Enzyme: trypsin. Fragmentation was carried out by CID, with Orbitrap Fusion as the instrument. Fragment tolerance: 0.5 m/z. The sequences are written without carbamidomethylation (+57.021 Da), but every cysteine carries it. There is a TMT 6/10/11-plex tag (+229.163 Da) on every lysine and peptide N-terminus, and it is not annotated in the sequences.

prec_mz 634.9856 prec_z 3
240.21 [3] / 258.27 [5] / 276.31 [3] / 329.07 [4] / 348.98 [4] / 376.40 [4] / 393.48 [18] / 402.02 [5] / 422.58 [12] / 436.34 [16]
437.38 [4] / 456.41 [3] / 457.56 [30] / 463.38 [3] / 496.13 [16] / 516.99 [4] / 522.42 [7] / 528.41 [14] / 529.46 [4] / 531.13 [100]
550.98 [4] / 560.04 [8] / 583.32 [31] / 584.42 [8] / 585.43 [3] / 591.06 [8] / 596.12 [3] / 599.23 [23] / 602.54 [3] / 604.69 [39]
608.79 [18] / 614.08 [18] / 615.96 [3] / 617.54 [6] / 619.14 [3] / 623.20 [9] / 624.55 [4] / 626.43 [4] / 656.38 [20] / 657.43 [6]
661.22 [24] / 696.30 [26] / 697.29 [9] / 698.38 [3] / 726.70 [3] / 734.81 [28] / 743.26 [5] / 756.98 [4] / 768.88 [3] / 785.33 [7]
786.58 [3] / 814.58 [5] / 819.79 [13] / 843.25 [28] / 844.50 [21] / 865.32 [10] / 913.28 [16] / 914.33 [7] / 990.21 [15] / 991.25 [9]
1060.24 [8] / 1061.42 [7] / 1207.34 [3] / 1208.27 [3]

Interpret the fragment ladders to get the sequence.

The precursor at m/z 634.9856, charge 3+, has a neutral mass of 1901.935 Da.

In the y series, reading runs from the C-terminus and begins at water plus a proton (19.018):
y2 276.31: +257.29 = maybe A + W, or C(+57.02) + P, or E + Q, or R + T; order not shown
y3 436.34: +160.03 = C(+57.02)
y4 583.32: +146.98 = a gap consistent with F, or M(+15.99)
y5 696.30: +112.98 = L/I
y6 843.25: +146.95 = F
y7 990.21: +146.96 = F
Subtract the last y ion from the whole peptide (MH+): 912.73 = a gap that this step does not resolve

Reading from the N-terminal end, the b series starts at a proton (1.007):
b? 528.41: +527.40 = a gap that this step does not resolve
b? 656.38: +127.97 = Q
b? 785.33: +128.95 = E
b? 913.28: +127.95 = Q

Sequence with mass gaps: {527.40}QEQFFL{146.98}C{257.29}. L is written for L/I.

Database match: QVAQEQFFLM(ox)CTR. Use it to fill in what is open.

(tmt)-QVA weighs 527.327, for the gap of 527.40.
M(ox) weighs 147.035, for the gap of 146.98.
TR weighs 257.149, for the gap of 257.29.
Its calculated mass is 1901.933 Da, and the precursor gives 1901.935.

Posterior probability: 0.99
Fragment annotation: 276.31 = y2 | 436.34 = y3 | 583.32 = y4 | 696.30 = y5 | 843.25 = y6 | 422.58 = y6++ | 990.21 = y7 | 496.13 = y7++ | 560.04 = y8++ | 624.55 = y9++ | 528.41 = b3 | 656.38 = b4 | 785.33 = b5 | 393.48 = b5++ | 913.28 = b6 | 457.56 = b6++ | 531.13 = b7++ | 604.69 = b8++ | 661.22 = b9++ | 734.81 = b10++ | 814.58 = b11++ | 865.32 = b12++ | 437.38 = y3 isotope | 529.46 = b3 isotope | 584.42 = y4 isotope | 657.43 = b4 isotope | 697.29 = y5 isotope | 914.33 = b6 isotope | 991.25 = y7 isotope